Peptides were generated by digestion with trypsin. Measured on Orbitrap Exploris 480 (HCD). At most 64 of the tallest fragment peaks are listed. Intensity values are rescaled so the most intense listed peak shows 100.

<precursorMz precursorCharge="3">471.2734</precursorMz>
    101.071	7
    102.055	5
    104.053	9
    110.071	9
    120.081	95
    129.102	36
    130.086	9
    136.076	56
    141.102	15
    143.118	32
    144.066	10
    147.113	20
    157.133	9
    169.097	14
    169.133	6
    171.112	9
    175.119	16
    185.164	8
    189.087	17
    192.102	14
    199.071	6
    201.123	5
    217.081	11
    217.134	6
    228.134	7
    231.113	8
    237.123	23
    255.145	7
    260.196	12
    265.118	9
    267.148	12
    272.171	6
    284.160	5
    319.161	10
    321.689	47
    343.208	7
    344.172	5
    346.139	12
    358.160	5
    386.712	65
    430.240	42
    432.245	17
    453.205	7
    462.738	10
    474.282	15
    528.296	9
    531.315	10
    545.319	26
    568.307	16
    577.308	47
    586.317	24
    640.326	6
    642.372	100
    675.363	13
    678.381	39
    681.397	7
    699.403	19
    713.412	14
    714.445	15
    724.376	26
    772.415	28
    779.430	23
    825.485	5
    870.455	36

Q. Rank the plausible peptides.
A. SSKPVSIAPALWR (confidence 0.99)

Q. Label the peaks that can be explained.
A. 175.119 y1+, 192.102 b4-NH3++, 284.160 internal-PVS, 321.689 y5++, 344.172 y2-NH3+, 474.282 y3+, 528.296 y4-NH3+, 545.319 y4+, 568.307 b6-H2O+, 586.317 b6+, 642.372 y5+, 681.397 b7-H2O+, 699.403 b7+, 713.412 y6+

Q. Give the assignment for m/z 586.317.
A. m/z 586.317 is assigned as b6+, that is, the first 6 residues (SSKPVS), charge 1+.

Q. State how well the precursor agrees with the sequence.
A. With a calculated m/z of 471.2734, the error comes to 0.0 ppm.